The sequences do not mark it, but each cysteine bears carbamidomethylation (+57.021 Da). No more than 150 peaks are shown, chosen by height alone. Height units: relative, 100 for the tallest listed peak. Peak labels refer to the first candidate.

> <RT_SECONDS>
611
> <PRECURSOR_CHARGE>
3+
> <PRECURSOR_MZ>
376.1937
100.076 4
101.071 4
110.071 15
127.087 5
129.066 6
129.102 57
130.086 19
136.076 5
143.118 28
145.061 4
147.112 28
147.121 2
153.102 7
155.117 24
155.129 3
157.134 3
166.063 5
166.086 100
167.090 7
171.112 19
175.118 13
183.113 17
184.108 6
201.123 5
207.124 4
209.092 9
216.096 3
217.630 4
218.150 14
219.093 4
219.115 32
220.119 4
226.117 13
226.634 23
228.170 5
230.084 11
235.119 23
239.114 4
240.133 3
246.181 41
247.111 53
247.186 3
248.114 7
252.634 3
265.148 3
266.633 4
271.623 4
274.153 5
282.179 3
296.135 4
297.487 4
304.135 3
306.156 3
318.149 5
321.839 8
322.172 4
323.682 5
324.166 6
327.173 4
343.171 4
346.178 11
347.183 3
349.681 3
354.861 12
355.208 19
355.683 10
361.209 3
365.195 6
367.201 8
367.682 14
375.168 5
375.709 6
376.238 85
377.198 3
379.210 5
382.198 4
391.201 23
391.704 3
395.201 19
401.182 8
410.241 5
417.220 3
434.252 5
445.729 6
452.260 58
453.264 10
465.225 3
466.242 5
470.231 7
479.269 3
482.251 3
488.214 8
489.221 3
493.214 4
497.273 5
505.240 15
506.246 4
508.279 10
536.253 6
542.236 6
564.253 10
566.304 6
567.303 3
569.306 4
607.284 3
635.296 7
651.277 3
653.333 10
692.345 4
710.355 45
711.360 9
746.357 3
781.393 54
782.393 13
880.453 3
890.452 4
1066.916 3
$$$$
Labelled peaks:
y1	147.112
y2	218.150
y3	355.208
y4	452.260
y4++	226.634
y5	566.304
y6	653.333
y6++	327.173
y7	710.355
y7++	355.683
y8	781.393
y8++	391.201
y10+++	343.171
b2	247.111
b3	346.178
b4	417.220
y1-H2O	129.102
y1-NH3	130.086
y2-NH3	201.123
y4-H2O	434.252
y7-H2O	692.345
y8-H2O++	382.198
b2-CH4SO	183.113
b3-CH4SO	282.179
b5-CH4SO	410.241
b6-CH4SO	497.273
a2	219.115
precursor-CH4SO+++	354.861
int AGS	216.096
int PHA	306.156
int M[Oxidation]VA	318.149
int M[Oxidation]VAG	375.168
imm. H	110.071
a2 13C	220.119
b2 13C	248.114
b3 13C	347.183
y8++ 13C	391.704
y4 13C	453.264
y5 13C	567.303
y7 13C	711.360
y8 13C	782.393
Best hit: VM[Oxidation]VAGSNPHAK [99%]
Mods: oxidation on M2
Elemental formula: C47H79N15O15S
Calculated mass: 1125.5601 Da
Precursor error: -0.7 ppm
Explained intensity: 47%
Cleavages seen: 10 of 10
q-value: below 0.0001
From protein: Galactose oxidase-like Early set domain-containing protein (AXG93_4804s1150, A0A176VMA7)
Location: 412-422
Precursor neutral mass: 1125.559 Da
Order not shown by the fragments: none

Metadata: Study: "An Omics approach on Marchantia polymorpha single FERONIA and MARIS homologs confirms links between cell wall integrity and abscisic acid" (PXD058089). The material is from Marchantia polymorpha. Conditions of this sample: run type: fraction series; material: thallus with rhizoids; pooled conditions: Tak-1, Tak-2, Mpfer-1, Mpmri-1; extract: strong cation exchange fractionation; fraction: SCX fraction 8. Cleaved with trypsin. The measurements used Q Exactive Plus as the mass spectrometer and HCD for fragmentation.